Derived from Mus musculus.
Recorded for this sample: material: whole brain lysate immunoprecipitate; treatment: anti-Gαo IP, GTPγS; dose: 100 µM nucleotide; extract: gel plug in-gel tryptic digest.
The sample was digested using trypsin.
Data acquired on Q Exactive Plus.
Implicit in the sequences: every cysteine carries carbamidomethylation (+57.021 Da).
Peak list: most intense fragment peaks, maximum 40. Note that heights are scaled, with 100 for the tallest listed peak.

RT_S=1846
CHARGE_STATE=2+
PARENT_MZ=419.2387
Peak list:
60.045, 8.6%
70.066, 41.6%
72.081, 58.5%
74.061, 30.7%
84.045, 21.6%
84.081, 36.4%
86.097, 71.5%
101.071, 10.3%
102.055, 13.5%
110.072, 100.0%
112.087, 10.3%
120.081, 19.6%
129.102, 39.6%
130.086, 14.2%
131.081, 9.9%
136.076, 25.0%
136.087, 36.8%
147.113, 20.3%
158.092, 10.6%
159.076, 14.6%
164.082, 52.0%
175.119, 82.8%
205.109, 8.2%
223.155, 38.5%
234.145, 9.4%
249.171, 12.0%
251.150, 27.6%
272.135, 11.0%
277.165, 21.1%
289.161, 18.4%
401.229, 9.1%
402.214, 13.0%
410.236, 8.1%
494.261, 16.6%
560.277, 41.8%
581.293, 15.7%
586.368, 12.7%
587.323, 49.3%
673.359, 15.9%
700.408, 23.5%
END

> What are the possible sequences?
HLGLQNR - probable, 95%

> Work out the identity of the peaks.
84.045: imm(Q-NH3); 86.097: imm(L/I); 101.071: imm(Q); 110.072: imm(H); 112.087: imm(R-NH3); 158.092: y1-NH3; 175.119: y1; 223.155: a2; 251.150: b2; 272.135: y2-NH3; 289.161: y2; 410.236: precursor-H2O++; 587.323: y5; 700.408: y6

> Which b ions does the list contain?
b2.

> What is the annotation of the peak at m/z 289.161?
The peak at m/z 289.161 belongs to y2, i.e. the last 2 residues (NR), charge 1+.